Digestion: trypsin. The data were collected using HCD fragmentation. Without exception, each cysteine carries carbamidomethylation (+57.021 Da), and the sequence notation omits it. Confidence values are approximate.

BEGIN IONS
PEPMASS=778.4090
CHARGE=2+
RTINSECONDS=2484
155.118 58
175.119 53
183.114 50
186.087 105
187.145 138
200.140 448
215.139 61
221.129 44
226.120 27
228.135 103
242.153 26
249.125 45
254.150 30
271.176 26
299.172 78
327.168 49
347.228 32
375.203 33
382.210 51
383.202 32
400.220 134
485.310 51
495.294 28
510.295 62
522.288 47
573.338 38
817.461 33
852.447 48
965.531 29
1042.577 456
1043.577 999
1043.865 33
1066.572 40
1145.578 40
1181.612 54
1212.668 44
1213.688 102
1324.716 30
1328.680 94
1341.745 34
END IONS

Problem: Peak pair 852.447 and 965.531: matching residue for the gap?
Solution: A residue mass of 113.084, that of leucine or isoleucine (L/I), matches the observed gap of 113.084.

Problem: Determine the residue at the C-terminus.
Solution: Lysine (K)

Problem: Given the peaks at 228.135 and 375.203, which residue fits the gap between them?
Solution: The gap amounts to 147.068; the matching residue is phenylalanine (F) at residue mass 147.068.

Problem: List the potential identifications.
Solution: NIFDTLDNIYSIK - near certain

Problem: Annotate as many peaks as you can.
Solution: 200.140 is a2 | 228.135 is b2 | 347.228 is y3 | 375.203 is b3 | 510.295 is y4 | 852.447 is y7 | 965.531 is y8 | 1066.572 is y9 | 1181.612 is y10 | 1328.680 is y11

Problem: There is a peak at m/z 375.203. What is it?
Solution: The peak at m/z 375.203 comes from b3, that is, the first 3 residues (NIF), charge 1+.

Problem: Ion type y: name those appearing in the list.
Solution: y3, y4, y7, y8, y9, y10 and y11.

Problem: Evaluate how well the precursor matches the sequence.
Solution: Computed m/z 778.4038, giving +6.7 ppm error.

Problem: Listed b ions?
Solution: b2 and b3.